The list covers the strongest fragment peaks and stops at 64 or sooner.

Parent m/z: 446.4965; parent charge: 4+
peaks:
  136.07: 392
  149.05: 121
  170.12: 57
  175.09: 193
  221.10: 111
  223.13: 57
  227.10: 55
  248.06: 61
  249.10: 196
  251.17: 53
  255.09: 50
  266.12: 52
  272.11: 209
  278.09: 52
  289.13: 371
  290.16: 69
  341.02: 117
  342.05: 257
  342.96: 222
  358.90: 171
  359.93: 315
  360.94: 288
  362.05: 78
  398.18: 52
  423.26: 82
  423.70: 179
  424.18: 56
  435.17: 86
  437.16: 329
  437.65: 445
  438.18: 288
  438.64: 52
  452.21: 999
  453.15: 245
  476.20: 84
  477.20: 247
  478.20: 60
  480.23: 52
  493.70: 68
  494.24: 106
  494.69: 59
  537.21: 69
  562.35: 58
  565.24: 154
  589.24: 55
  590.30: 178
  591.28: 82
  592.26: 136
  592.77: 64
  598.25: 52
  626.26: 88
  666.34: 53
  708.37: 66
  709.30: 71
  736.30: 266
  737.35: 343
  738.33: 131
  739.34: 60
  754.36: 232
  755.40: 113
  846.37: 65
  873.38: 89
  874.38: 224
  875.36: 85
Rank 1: QHLDLFHIITLYNR (prob. 99%)
Formula: C83H127N23O21
Calculated mass: 1781.9577 Da
Precursor error: -0.4 ppm
Source protein: Alpha-1,4 glucan phosphorylase (Tery_3694, Q10YB9)
Residues whose order the peaks leave open: Q1-H2, L3-D4, L5-F6, H7-T10
Annotation: 175.09 is y1 | 289.13 is y2 | 452.21 is y3 | 565.24 is y4 | 266.12 is b2 | 494.24 is b4 | 754.36 is b6 | 272.11 is y2-NH3 | 435.17 is y3-NH3 | 249.10 is b2-NH3 | 476.20 is b4-H2O | 477.20 is b4-NH3 | 589.24 is b5-H2O | 590.30 is b5-NH3 | 736.30 is b6-H2O | 737.35 is b6-NH3 | 873.38 is b7-H2O | 437.16 is b7-H2O++ | 136.07 is imm Y | 453.15 is y3 iso1 | 478.20 is b4-NH3 iso1 | 591.28 is b5-NH3 iso1 | 738.33 is b6-NH3 iso1 | 755.40 is b6 iso1

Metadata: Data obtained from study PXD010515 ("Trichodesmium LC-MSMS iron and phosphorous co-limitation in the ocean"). The sample analysed here came from Trichodesmium erythraeum IMS101. Sample details: strain: IMS101. Protease for the digest: trypsin. Instrument: Orbitrap Fusion. Fragment masses are of low resolution, good to about 0.5 m/z.